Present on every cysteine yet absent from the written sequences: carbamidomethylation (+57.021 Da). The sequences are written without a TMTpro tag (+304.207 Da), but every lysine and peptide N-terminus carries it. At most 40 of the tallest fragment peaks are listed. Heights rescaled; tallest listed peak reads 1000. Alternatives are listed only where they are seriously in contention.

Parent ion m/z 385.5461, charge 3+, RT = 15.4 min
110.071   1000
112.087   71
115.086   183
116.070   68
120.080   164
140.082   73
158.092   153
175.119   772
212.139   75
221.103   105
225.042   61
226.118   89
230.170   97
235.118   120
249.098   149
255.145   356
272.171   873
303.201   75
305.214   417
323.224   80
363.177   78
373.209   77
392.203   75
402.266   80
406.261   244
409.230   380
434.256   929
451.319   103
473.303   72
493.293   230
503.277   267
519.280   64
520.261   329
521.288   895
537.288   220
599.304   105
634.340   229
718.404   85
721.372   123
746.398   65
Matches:
1. ESPQHPR (99%)
Mass error: +0.0 ppm | Share of listed intensity explained: 84% | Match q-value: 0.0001 | Protein's organism: Mus musculus | Observed mass: 1153.616 Da
Fragment ions: 175.119: y1 | 272.171: y2 | 409.230: y3 | 537.288: y4 | 634.340: y5 | 721.372: y6 | 434.256: b1 | 521.288: b2 | 746.398: b4 | 158.092: y1-NH3 | 255.145: y2-NH3 | 392.203: y3-NH3 | 519.280: y4-H2O | 520.261: y4-NH3 | 503.277: b2-H2O | 406.261: a1 | 493.293: a2 | 718.404: a4 | 226.118: internal PQ | 235.118: internal HP | 363.177: internal PQH | 110.071: immonium H | 112.087: immonium R-NH3 | 305.214: cleaved tag

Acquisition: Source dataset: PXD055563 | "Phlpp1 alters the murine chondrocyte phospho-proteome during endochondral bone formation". The biological material was derived from Mus musculus. Sample conditions: material: chondrocytes; extract: total protein (unenriched); fraction: 12. Protease for the digest: trypsin. The instrument in this experiment was Orbitrap Fusion Lumos.